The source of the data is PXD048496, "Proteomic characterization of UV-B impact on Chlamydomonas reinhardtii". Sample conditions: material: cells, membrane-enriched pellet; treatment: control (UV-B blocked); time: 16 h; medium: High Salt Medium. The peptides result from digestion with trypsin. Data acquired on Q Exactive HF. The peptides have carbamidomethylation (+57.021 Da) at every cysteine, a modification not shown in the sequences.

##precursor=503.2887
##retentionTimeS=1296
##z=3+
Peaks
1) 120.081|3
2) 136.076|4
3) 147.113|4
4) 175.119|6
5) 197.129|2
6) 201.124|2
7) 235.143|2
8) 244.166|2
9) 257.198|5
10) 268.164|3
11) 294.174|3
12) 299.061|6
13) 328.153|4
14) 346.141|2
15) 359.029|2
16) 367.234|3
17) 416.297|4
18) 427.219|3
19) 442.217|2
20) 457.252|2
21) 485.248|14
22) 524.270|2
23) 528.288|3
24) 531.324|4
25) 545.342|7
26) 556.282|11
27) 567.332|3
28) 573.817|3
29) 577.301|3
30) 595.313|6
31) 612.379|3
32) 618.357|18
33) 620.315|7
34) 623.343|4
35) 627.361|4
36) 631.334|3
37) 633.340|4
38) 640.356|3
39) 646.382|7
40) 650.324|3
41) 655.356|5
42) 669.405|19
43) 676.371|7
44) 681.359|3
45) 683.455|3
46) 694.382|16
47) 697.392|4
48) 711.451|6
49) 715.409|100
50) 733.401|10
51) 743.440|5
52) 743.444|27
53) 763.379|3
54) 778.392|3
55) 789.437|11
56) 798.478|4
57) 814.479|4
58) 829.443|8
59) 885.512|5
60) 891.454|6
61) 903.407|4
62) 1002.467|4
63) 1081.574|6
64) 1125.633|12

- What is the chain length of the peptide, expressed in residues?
  14 residues in total.

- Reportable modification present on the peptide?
  Negative.

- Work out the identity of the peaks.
  175.119 -> y1, 416.297 -> y3, 531.324 -> y4, 618.357 -> y5, 715.409 -> y6, 814.479 -> y7, 885.512 -> y8, 197.129 -> b2, 427.219 -> b4, 524.270 -> b5, 623.343 -> b6, 694.382 -> b7, 697.392 -> y6-H2O, 676.371 -> b7-H2O, 268.164 -> int. PVA, 328.153 -> int. PET, 367.234 -> int. PVAV, 595.313 -> int. PETPVA

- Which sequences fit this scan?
  1. VPETPVAVPSDLKR: firm, 99%

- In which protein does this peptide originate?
  Ribosome biogenesis protein WDR12 homolog (CHLREDRAFT_128420, A8IR43), residues 21 to 34; the same sequence is also encoded elsewhere (other genes: 1).

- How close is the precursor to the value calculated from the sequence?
  Calculation gives m/z 503.2875, hence an error of +2.4 ppm.

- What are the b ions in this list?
  b2, b4, b5, b6 and b7.

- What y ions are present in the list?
  y1, y3, y4, y5, y6, y7 and y8.